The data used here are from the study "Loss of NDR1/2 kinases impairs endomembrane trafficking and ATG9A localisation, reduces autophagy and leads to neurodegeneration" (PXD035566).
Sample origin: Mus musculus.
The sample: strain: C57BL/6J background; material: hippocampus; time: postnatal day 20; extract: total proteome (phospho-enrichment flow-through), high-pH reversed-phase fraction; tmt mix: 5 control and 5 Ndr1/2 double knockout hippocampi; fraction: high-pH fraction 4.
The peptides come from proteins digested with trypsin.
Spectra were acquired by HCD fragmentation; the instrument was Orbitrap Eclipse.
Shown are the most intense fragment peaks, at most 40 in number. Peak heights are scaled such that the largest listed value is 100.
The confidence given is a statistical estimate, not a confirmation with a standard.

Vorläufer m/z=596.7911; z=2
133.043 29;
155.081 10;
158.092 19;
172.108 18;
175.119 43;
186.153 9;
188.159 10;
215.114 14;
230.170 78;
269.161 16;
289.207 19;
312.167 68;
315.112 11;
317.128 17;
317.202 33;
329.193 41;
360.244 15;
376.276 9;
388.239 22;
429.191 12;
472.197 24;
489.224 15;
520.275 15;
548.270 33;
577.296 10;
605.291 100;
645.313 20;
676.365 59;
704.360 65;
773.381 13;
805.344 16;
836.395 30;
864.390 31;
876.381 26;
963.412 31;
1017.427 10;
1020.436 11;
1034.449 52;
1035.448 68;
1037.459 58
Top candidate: (tmt)-SAC(cam)GVC(cam)PGR (firm)
Molecular formula: C44[13C]4H82N15[15N]O15S2 | Calculated monoisotopic mass: 1191.5692 Da | Mass error: -1.3 ppm | Share of listed intensity explained: 73% | Bond coverage: 7 of 8 | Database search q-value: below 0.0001 | Order not shown by the fragments: P7-G8
Fragment annotation:
  133.043 immonium C(cam)
  155.081 int. PG
  158.092 y1-NH3
  175.119 y1
  215.114 y2-NH3
  230.170 tag ion
  289.207 a1
  312.167 y3-NH3
  315.112 int. C(cam)PG
  317.128 int. C(cam)GV
  317.202 b1
  329.193 y3
  360.244 a2
  388.239 b2
  472.197 y4-NH3
  489.224 y4
  520.275 a3
  548.270 b3
  577.296 a4
  605.291 b4
  645.313 y6
  676.365 a5
  704.360 b5
  805.344 y7
  836.395 a6
  864.390 b6
  876.381 y8